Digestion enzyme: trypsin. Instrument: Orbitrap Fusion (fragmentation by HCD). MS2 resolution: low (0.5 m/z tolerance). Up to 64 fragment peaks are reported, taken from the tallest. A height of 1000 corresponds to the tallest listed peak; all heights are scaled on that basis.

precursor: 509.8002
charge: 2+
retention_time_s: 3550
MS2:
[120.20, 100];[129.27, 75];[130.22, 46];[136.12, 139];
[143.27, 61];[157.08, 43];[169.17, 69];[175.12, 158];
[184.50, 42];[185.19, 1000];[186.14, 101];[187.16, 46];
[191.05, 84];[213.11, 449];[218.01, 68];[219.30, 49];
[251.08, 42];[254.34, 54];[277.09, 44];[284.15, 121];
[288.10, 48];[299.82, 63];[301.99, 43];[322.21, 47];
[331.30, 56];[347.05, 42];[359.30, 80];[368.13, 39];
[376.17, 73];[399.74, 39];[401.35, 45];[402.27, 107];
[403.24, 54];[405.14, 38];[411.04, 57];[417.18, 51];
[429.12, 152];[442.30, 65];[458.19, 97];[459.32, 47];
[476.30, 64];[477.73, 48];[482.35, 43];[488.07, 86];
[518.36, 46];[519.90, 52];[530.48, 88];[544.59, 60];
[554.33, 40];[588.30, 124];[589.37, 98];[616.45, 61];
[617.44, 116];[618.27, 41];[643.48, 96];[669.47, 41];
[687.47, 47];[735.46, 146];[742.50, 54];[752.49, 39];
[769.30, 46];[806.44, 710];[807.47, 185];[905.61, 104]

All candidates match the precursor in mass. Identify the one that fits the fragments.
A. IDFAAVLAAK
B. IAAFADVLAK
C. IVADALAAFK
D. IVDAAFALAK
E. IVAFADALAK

Choice E (IVAFADALAK). Matches (b and y ions) = 9 for A, 7 for B, 7 for C, 8 for D and 12 for E.

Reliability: firm, 99%
Peak identities:
ion	m/z
Imm-F	120.20
a2	185.19
b2	213.11
y2	218.01
b3	284.15
y3	331.30
y7-18(2+)	359.30
y4	402.27
y6	588.30
b6	617.44
b6 isotope	618.27
y7	735.46
y8	806.44
y8 isotope	807.47
y9	905.61